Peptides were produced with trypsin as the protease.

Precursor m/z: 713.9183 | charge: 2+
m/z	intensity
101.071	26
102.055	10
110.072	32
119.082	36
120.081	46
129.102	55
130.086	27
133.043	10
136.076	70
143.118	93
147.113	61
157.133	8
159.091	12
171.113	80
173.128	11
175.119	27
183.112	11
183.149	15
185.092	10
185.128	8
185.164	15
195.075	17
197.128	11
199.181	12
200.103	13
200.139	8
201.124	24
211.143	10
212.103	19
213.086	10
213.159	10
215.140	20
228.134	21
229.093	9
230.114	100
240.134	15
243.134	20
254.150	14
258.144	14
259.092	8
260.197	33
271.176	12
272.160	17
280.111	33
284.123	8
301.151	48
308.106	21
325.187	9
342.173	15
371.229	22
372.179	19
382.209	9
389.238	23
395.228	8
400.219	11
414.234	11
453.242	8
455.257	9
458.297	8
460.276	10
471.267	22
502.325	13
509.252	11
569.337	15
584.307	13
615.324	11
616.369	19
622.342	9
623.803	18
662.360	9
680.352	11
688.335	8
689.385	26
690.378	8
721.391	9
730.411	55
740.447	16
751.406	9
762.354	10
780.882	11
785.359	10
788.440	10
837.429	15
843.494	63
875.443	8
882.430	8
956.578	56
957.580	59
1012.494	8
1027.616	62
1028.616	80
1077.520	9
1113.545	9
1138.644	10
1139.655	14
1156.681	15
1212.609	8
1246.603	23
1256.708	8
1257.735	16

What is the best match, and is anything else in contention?
AVTQALLNNLEIK
Probability: 99%

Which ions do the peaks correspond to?
m/z 147.113: y1
m/z 260.197: y2
m/z 389.238: y3
m/z 502.325: y4
m/z 616.369: y5
m/z 730.411: y6
m/z 843.494: y7
m/z 956.578: y8
m/z 1027.616: y9
m/z 171.113: b2
m/z 272.160: b3
m/z 400.219: b4
m/z 129.102: y1-H2O
m/z 130.086: y1-NH3
m/z 371.229: y3-H2O
m/z 1138.644: y10-NH3
m/z 569.337: y10-H2O^2
m/z 254.150: b3-H2O
m/z 382.209: b4-H2O
m/z 453.242: b5-H2O
m/z 143.118: a2
m/z 301.151: int TQA
m/z 414.234: int TQAL
m/z 101.071: immonium Q
m/z 102.055: immonium E
m/z 957.580: y8+i
m/z 1028.616: y9+i

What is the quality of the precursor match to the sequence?
The calculated value is m/z 713.9168, and the resulting error is +2.0 ppm.

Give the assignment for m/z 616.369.
The signal at m/z 616.369 is annotated y5: the last 5 residues (NLEIK), charge 1+.

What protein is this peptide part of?
Beta-1,3-galactosyl-O-glycosyl-glycoprotein beta-1,6-N-acetylglucosaminyltransferase 3 (Gcnt3, Q5JCT0), residues 80 to 92.

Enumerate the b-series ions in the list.
b2, b3 and b4.